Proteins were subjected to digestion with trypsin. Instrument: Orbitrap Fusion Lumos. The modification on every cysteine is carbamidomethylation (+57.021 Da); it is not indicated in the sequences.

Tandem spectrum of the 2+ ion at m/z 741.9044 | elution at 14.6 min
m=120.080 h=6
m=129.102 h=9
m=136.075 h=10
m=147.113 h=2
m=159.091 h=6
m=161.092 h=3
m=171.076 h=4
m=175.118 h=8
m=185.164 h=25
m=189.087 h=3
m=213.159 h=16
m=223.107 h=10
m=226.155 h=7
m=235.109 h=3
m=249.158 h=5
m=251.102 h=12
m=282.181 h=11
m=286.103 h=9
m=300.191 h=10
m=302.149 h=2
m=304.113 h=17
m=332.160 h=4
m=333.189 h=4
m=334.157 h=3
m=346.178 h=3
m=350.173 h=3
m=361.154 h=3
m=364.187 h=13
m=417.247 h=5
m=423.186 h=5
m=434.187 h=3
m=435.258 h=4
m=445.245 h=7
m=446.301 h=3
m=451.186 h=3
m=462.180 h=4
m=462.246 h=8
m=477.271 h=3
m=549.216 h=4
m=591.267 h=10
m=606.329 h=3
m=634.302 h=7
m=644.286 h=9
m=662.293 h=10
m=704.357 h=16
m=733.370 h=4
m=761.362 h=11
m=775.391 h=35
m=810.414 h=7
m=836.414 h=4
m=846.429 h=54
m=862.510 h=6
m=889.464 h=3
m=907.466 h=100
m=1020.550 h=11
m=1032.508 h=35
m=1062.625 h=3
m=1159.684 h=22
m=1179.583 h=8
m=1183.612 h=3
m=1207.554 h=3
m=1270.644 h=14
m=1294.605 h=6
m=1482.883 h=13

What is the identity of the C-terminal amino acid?
Lysine, symbol K.

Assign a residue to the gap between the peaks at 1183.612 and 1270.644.
The separation is 87.032, consistent with serine (S) at residue mass 87.032.

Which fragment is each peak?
{"y_1": 147.11, "y_5": 606.33, "y_7": 810.41, "y_8": 907.47, "y_9": 1020.55, "y_10": 1183.61, "y_11": 1270.64, "b_2": 213.16, "b_3": 300.19, "y_1-18": 129.10, "y_8-18": 889.46, "b_3-18": 282.18, "b_4-18": 445.25, "a_2": 185.16, "int(PGF)": 302.15, "int(SYL-18)": 346.18, "int(CSL)": 361.15, "int(SYL)": 364.19, "int(PGFC)": 462.18, "int(PGFCSL)": 662.29, "imm(F)": 120.08, "imm(Y)": 136.08}

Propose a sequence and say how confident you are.
- LVSYLPGFCSLVK (0.99)

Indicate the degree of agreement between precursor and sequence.
The theoretical value, m/z 741.9049, yields a relative error of -0.7 ppm.

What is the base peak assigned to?
That's y_8 at m/z 907.466, in other words the last 8 residues (PGFCSLVK), charge 1+.

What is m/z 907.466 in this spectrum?
The identity of the m/z 907.466 peak is y_8: the last 8 residues (PGFCSLVK), charge 1+.